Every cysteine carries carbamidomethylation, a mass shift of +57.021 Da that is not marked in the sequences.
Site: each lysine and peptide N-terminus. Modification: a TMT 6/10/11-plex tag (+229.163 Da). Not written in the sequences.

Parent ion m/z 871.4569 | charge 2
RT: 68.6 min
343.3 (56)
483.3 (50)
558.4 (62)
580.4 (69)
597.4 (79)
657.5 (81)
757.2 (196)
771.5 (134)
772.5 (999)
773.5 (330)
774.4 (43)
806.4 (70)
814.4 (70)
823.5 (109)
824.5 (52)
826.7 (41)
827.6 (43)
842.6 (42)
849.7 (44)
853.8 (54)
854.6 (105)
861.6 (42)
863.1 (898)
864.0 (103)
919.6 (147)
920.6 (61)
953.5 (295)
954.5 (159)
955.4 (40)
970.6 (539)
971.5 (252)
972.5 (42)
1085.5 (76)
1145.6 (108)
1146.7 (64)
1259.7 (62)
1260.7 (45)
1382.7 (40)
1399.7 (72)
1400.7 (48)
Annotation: 483.3 = y4+ | 597.4 = y5+ | 823.5 = y7+ | 970.6 = y8+ | 1085.5 = y9+ | 1399.7 = y12+ | 343.3 = b1+ | 558.4 = b3+ | 657.5 = b4+ | 772.5 = b5+ | 919.6 = b6+ | 1145.6 = b8+ | 1259.7 = b9+ | 757.2 = b11++ | 580.4 = y5-NH3+ | 806.4 = y7-NH3+ | 953.5 = y8-NH3+ | 1382.7 = y12-NH3+ | 773.5 = b5+ 13C | 824.5 = y7+ 13C | 920.6 = b6+ 13C | 954.5 = y8-NH3+ 13C | 971.5 = y8+ 13C | 1146.7 = b8+ 13C | 1260.7 = b9+ 13C | 1400.7 = y12+ 13C
Assignment: ITNVDFPENPRPN, probability 99%
Formula: C74[13C]4H121N20[15N]O24; Error: -0.3 ppm; Intensity explained: 71%; Bonds covered: 8 of 12; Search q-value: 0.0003; Order not shown by the fragments: T2-N3, P7-E8, P10-R11, P12-N13

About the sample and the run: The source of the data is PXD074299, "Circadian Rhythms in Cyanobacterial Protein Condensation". The analysed material came from Synechococcus elongatus PCC 7942 = FACHB-805. The study asks how the circadian clock controls glycogen metabolism in the cyanobacterium Synechococcus elongatus PCC 7942, focusing on rhythmic condensation of glycogen synthase GlgA. Cells collected at dawn and dusk were separated into insoluble pellet and soluble supernatant fractions, and their proteomes were compared by TMT-labelled quantitative proteomics. Conditions of this sample: strain: PCC 7942; time: dawn; extract: insoluble pellet fraction. Protease: trypsin. Acquisition: CID on Orbitrap Fusion Lumos. The fragment scans are low resolution (about ±0.5 m/z).